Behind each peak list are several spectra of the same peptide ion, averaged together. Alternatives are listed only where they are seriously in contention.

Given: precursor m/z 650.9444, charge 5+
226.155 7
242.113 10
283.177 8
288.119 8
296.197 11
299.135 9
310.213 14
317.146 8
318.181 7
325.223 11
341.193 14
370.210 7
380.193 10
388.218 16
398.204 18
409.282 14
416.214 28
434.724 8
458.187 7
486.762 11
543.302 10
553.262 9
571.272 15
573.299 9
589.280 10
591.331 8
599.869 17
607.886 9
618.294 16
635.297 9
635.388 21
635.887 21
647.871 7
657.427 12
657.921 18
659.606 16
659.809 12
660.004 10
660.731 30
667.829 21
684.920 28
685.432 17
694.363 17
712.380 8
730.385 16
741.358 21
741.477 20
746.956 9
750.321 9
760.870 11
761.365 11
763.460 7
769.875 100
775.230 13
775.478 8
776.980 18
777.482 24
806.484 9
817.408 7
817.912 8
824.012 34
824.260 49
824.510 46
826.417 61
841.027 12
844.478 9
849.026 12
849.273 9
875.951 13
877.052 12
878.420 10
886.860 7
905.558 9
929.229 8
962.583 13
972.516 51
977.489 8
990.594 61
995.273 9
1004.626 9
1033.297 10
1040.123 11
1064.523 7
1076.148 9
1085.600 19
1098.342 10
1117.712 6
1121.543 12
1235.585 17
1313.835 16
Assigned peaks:
341.193,y3
635.297,y5
750.321,y6
878.420,y7
977.489,y8
1064.523,y9
1121.543,y10
1235.585,y11
618.294,y11++
667.829,y12++
741.358,y13++
769.875,y14++
826.417,y15++
875.951,y16++
317.146,b4
416.214,b5
573.299,b12++
694.363,b14++
760.870,y14-H2O++
761.365,y14-NH3++
817.408,y15-H2O++
242.113,b3-H2O
299.135,b4-H2O
398.204,b5-H2O
388.218,a5
283.177,int PGK
318.181,int IGF
817.912,y15-H2O++ isotope
First choice: ATSGVPGKFQTAIELVIGFVNGSVKDMYHGK, almost certain, 99%
Elemental formula: C147H232N38O43S | Intensity explained: 34% | Bonds covered: 17 of 30 | Protein: ATP synthase subunit a (atpB, P0AB98) | Position in protein: 67-97 | Taxon: Escherichia coli

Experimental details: Organism of origin: Escherichia coli. Precursor fragmentation: HCD.